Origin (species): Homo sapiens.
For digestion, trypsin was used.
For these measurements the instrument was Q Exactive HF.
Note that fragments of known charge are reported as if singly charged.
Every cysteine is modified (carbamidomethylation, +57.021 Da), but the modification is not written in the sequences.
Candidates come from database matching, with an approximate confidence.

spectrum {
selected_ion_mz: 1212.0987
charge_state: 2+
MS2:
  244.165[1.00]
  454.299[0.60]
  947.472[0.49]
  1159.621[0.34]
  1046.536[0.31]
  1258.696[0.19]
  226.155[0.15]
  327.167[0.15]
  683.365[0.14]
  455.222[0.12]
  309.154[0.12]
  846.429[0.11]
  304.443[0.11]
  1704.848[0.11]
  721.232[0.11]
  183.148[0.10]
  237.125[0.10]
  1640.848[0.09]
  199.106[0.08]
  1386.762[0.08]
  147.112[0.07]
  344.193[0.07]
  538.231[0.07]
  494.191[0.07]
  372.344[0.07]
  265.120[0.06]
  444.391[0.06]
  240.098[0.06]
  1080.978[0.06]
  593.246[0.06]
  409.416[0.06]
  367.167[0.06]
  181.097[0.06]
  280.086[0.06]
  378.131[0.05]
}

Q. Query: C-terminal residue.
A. K (lysine).

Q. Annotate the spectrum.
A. 147.112 = y1 | 244.165 = y2 | 454.299 = y4 | 683.365 = y7 | 846.429 = y8 | 947.472 = y9 | 1046.536 = y10 | 1159.621 = y11 | 1258.696 = y12 | 1386.762 = y13 | 1704.848 = y16 | 265.120 = b2 | 226.155 = y2-18 | 1640.848 = y16-64 | 237.125 = a2 | 181.097 = int. TP-18 | 199.106 = int. TP | 309.154 = int. PTQ-18 | 327.167 = int. PTQ | 455.222 = int. PTQQ

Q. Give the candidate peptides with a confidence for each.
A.
1. YTPTQQGNM(ox)QVLVTYGGDPIPK - 0.99

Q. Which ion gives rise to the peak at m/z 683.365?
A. m/z 683.365 represents y7, namely the last 7 residues (GGDPIPK), charge 1+.

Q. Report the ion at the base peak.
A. m/z 244.165 is due to y2, that is, the last 2 residues (PK), charge 1+.

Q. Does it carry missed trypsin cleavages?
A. It has none.

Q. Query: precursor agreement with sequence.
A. By calculation the m/z is 1212.0992, which means an error of -0.4 ppm.